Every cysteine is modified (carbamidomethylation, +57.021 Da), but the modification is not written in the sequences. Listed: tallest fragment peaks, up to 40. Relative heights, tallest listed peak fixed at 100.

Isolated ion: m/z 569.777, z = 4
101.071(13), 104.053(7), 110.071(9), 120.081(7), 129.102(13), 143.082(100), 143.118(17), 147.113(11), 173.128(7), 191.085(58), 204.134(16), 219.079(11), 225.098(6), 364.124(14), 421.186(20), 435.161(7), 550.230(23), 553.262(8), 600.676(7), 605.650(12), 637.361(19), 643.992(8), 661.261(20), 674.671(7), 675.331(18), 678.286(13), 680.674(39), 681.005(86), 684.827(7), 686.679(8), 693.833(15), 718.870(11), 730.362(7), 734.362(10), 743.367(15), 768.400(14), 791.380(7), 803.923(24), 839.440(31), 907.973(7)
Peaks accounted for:
m/z 147.113: y1 +K
m/z 204.134: y2 +G
m/z 421.186: y4 +GC
m/z 550.230: y5 +E
m/z 678.286: y6 +Q
m/z 791.380: y7 +L
m/z 718.870: y13(2+)
m/z 768.400: y14(2+) +V
m/z 803.923: y15(2+) +A
m/z 839.440: y16(2+) +A
m/z 907.973: y17(2+) +H
m/z 605.650: y17(3+)
m/z 643.992: y18(3+) +N(+0.98)
m/z 686.679: y19(3+) +Q
m/z 730.362: y20(3+) +M
m/z 219.079: b2 +SM
m/z 693.833: b13(2+)
m/z 743.367: b14(2+) +V
m/z 129.102: y1-H2O
m/z 661.261: y6-NH3
m/z 684.827: b13-H2O(2+)
m/z 734.362: b14-H2O(2+)
m/z 191.085: a2
m/z 143.082: internal AA
m/z 101.071: imm(Q)
m/z 104.053: imm(M)
m/z 110.071: imm(H)
m/z 120.081: imm(F)
Putative peptide: SMQN(+0.98)HAAVFRVGSVLQEGCGK (0.60); alternatively SMQ(+0.98)NHAAVFRVGSVLQEGCGK (0.40)
The fragments leave the site open.
Source protein: Succinate dehydrogenase [ubiquinone] flavoprotein subunit, mitochondrial (SDHA, P31040); Observed mass: 2275.079 Da

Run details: Origin (species): Homo sapiens. Proteins were cut into peptides with trypsin. Fragmentation used: HCD.